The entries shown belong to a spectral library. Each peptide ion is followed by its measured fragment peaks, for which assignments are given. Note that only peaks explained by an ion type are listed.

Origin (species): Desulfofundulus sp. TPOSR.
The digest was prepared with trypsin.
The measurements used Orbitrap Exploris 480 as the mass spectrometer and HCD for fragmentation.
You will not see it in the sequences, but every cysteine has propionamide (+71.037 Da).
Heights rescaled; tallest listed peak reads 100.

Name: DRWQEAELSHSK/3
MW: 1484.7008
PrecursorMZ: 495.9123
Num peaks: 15
102.055 51 imm E
110.072 31 imm H
129.103 100 y(1)-18
272.135 18 b(2)
341.683 21 y(6)-18^2
458.237 61 y(4)
571.324 61 y(5)
586.266 64 b(4)
682.360 19 y(6)-18
698.293 16 b(5)-17
700.365 47 y(6)
715.322 60 b(5)
771.406 35 y(7)
786.357 30 b(6)
915.403 29 b(7)
How sure: 0.99

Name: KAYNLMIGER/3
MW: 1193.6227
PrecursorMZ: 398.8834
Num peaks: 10
104.053 50 imm M
136.076 19 imm Y
175.119 33 y(1)
361.185 77 y(3)
460.219 24 b(4)-17
474.269 100 y(4)
477.245 13 b(4)
573.304 21 b(5)-17
590.332 42 b(5)
605.311 20 y(5)
How sure: 0.99